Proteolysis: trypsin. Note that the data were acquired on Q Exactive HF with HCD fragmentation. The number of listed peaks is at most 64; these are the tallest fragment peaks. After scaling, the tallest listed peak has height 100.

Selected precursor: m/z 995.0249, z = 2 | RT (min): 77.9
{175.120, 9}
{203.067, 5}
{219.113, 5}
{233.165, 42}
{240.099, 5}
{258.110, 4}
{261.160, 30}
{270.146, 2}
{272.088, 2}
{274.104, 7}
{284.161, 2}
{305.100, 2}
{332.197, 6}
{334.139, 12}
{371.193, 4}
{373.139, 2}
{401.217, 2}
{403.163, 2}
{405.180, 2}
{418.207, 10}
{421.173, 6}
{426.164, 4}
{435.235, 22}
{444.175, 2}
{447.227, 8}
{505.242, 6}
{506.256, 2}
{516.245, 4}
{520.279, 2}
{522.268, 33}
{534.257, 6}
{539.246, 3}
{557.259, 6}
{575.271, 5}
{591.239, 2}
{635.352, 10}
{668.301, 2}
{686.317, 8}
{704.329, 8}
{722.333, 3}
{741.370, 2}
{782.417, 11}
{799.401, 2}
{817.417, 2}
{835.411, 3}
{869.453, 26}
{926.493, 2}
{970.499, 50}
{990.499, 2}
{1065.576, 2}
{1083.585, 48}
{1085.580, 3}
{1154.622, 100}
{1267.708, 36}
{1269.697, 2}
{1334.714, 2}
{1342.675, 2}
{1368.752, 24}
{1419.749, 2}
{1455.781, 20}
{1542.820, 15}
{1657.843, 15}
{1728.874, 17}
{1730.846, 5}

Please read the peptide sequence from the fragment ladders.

The precursor at m/z 995.0249 with charge 2+ has a neutral mass of 1988.035 Da.

y series (read from the C-terminus; start 19.018, water plus a proton):
y1 175.120: +156.102 = R
y3 435.235: +260.115 = a gap consistent with L/I + M(+15.99), or P + Y
y4 522.268: +87.033 = S
y5 635.352: +113.084 = L/I
y6 782.417: +147.065 = F
y7 869.453: +87.036 = S
y8 970.499: +101.046 = T
y9 1083.585: +113.086 = L/I
y10 1154.622: +71.037 = A
y11 1267.708: +113.086 = L/I
y12 1368.752: +101.044 = T
y13 1455.781: +87.029 = S
y14 1542.820: +87.039 = S
y15 1657.843: +115.023 = D
y16 1728.874: +71.031 = A
MH+ exceeds the last y ion by 260.17, corresponding to a gap consistent with F + L/I

The b series goes from the N-terminus, and its starting value is a proton (1.007):
b2 261.160: +260.153 = a gap consistent with F + L/I
b3 332.197: +71.037 = A
b4 447.227: +115.030 = D
b5 534.257: +87.030 = S
b7 722.333: +188.076 = a gap consistent with G + M, or S + T

Together the steps give <gap 260.153>ADSSTLALTSFLS<gap 260.115>R, with each open stretch written as its mass. I and L are not distinguished.

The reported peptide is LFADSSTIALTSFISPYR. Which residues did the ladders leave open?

260.153: LF, 260.152 by calculation
260.115: PY, 260.116 by calculation
The whole peptide comes to 1988.025 Da, against 1988.035 measured.

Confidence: 99%
Ions assigned: y1 = 175.12 | int(DS) = 203.07 | int(FA) = 219.11 | a2 = 233.17 | b2 = 261.16 | int(ADS) = 274.10 | b3 = 332.20 | int(FAD) = 334.14 | y3-NH3 = 418.21 | int(FADS) = 421.17 | y3 = 435.24 | b4 = 447.23 | y4-NH3 = 505.24 | b5-H2O = 516.25 | y4 = 522.27 | b5 = 534.26 | y5 = 635.35 | b7-H2O = 704.33 | b7 = 722.33 | y6 = 782.42 | b8-H2O = 817.42 | y7 = 869.45 | y8 = 970.50 | y9-H2O = 1065.58 | y9 = 1083.59 | y10 = 1154.62 | y11 = 1267.71 | y12 = 1368.75 | y13 = 1455.78 | y14 = 1542.82 | y15 = 1657.84 | y16 = 1728.87